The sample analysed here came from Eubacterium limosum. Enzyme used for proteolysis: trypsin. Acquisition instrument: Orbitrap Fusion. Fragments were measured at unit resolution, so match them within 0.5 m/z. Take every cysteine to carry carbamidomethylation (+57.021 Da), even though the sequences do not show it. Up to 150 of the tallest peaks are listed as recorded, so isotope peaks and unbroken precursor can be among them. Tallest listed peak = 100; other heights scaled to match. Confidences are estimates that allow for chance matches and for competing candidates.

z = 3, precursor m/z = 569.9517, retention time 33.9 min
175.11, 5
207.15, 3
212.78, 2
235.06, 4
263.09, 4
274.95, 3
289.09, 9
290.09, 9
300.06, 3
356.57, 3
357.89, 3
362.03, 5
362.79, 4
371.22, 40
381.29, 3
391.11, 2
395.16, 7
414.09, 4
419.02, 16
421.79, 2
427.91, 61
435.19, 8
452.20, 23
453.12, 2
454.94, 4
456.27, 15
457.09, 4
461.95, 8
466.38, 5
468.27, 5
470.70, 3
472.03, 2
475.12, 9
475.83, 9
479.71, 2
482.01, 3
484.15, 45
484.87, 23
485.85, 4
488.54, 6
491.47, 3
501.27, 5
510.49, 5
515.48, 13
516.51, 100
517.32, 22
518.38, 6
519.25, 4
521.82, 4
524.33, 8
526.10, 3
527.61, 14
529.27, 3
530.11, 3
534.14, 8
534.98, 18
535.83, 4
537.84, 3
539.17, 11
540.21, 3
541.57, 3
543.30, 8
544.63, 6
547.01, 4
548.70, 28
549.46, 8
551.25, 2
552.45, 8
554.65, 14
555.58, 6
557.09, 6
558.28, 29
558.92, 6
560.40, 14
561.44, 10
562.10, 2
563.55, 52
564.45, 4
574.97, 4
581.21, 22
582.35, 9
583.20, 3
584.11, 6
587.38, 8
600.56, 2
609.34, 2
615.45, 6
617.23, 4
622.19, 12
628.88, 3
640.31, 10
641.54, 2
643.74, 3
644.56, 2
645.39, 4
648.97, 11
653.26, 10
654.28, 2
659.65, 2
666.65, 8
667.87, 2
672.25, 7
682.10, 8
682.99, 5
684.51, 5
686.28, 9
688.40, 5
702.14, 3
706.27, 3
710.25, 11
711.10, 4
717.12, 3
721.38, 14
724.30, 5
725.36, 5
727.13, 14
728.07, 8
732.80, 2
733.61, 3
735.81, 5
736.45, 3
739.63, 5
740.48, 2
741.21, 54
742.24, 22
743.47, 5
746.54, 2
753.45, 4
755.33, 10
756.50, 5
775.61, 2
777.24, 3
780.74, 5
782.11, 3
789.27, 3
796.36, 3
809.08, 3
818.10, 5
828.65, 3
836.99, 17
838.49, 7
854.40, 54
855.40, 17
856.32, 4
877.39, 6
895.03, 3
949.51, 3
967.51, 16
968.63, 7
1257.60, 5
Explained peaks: y1 +R 175.11; y2 +N 289.09; y3 +Y 452.20; y4 +E 581.21; y5 +C 741.21; y5^2 371.22; y8^2 +DVI 534.98; y10^2 +DL 648.97; b6 640.31; b7 +D 755.33; b8^2 +V 427.91; b9 +I 967.51; b9^2 484.15; b12^2 +CEY 710.25; y3-NH3 435.19; y6 or b8 854.40; y3 isotope 453.12; y4 isotope 582.35; y5 isotope 742.24; b7 isotope 756.50; b9 isotope 968.63
Interpretation: QVALDLDVICEYNR (prob. 0.99)
Modified residues: only the fixed ones
Elemental formula: C73H118N20O25S
Theoretical neutral mass: 1706.8298 Da
Share of listed intensity explained: 33%
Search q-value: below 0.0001
Measured neutral mass: 1706.833 Da
Residues whose order the peaks leave open: Q1-L4, D5-L6